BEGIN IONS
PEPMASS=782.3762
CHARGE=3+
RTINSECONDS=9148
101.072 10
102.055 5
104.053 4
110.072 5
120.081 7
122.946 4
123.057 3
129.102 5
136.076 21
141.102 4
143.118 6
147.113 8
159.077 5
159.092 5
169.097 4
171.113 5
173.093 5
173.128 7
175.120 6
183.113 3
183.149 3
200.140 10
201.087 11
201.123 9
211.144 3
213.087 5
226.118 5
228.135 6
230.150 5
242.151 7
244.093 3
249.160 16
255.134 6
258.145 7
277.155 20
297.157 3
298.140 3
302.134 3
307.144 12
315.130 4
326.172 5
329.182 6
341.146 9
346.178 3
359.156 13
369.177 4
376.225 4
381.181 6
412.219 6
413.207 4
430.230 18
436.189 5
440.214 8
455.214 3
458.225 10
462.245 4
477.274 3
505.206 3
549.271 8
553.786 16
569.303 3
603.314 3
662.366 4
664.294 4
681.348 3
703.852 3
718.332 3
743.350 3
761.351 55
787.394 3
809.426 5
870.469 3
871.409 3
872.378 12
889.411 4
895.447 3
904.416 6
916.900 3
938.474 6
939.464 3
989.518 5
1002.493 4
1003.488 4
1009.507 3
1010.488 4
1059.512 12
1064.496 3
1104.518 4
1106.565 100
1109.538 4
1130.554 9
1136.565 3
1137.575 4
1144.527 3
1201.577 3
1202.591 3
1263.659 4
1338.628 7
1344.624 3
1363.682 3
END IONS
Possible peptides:
- LYVTYFGGNEAAGLQPDLEC[Carbamidomethyl]K: 0.99
Modifications: carbamidomethylation on C20
Calculated monoisotopic mass: 2344.1045 Da
Explained intensity: 39%
Cleavages seen: 15 of 20
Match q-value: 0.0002
Order taken from the database: L1-Y2, Y5-F6, G7-E10
What each peak is:
101.072 imm. Q
102.055 imm. E
120.081 imm. F
129.102 y1-H2O
136.076 imm. Y
147.113 y1
242.151 int. AGL
249.160 a2
277.155 b2
307.144 y2
315.130 int. NEA
326.172 int. PDL
341.146 int. QPD
376.225 b3
381.181 y6²⁺
436.189 y3
455.214 int. PDLE
477.274 b4
549.271 y4
664.294 y5
743.350 y6-H2O
761.351 y6
787.394 b6
871.409 y7-H2O
872.378 y7-NH3
889.411 y7
1002.493 y8
1003.488 y8 13C
1059.512 y9
1130.554 y10
1144.527 b10
1201.577 y11
Further peaks fit a co-eluting peptide: AETGVPAEFSIWTR, 2+, precursor 782.40. Ions: y1 175.120, b2 201.087, b3 302.134, b4 359.156, b5 458.225, y3 462.245, y5 662.366, y6 809.426, y7 938.474, y8 1009.507, y9 1106.565

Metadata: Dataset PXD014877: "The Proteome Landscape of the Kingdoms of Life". Sample conditions: organism: Gallus gallus; fraction: high-pH fraction 7. Proteolytic enzyme: trypsin. Acquired on Q Exactive with HCD.